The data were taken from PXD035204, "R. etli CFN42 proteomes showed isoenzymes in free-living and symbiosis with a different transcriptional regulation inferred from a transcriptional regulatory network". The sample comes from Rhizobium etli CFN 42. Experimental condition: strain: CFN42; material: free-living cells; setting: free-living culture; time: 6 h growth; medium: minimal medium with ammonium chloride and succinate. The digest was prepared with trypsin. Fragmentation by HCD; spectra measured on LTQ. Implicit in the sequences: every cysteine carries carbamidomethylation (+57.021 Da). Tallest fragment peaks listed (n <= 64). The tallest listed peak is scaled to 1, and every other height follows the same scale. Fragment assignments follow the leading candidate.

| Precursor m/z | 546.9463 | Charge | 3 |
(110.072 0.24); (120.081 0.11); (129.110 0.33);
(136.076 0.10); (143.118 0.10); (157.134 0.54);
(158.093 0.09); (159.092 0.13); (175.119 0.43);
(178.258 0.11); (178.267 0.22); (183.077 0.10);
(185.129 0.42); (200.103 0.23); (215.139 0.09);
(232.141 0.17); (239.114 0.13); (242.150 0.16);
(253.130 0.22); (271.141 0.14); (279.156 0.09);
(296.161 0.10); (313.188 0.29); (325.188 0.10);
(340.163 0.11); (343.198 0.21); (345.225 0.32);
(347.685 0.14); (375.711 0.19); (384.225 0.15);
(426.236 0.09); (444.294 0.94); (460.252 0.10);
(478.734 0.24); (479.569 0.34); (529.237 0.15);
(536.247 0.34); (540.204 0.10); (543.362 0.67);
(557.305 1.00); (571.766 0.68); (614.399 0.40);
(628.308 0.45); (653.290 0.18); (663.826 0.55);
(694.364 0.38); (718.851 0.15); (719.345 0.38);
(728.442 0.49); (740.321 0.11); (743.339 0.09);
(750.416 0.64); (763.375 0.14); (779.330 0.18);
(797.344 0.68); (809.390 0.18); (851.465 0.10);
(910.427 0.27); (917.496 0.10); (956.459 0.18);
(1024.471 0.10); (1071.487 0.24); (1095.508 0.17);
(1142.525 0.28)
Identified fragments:
y1: 175.12
y4: 460.25
y5: 557.31
y5^2: 279.16
y6: 694.36
y6^2: 347.69
y7: 809.39
y8: 956.46
y8^2: 478.73
y9: 1071.49
y9^2: 536.25
y10: 1142.53
y10^2: 571.77
y11^2: 628.31
y12^2: 663.83
y14^2: 763.38
b2: 185.13
b3: 313.19
b4: 384.23
y1-NH3: 158.09
y13-H2O^2: 718.85
y13-NH3^2: 719.35
b3-NH3: 296.16
a2: 157.13
int(AQ): 200.10
int(AQA): 271.14
H immonium: 110.07
F immonium: 120.08
Hits:
1. LAQALADFDHPGLDR [99%]
Formula: C72H111N21O23
Theoretical neutral mass: 1637.8162 Da
Error: +0.5 ppm
Share of listed intensity explained: 49%
Bond coverage: 12 of 14
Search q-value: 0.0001
Source protein: Probable aminotransferase protein (RHE_CH00224, Q2KDN8)
Protein positions: 145-159
Precursor neutral mass: 1637.817 Da
Order not shown by the fragments: G12-D14
Probably co-isolated: THGEDLSGLNAVVIGR [z=3] - y2 232.14, b2 239.11, y3 345.23, y4 444.29, b5 540.20, y5 543.36, y6 614.40, b6 653.29, y7 728.44, b7 740.32, b8 797.34, b9 910.43, b10 1024.47, b11 1095.51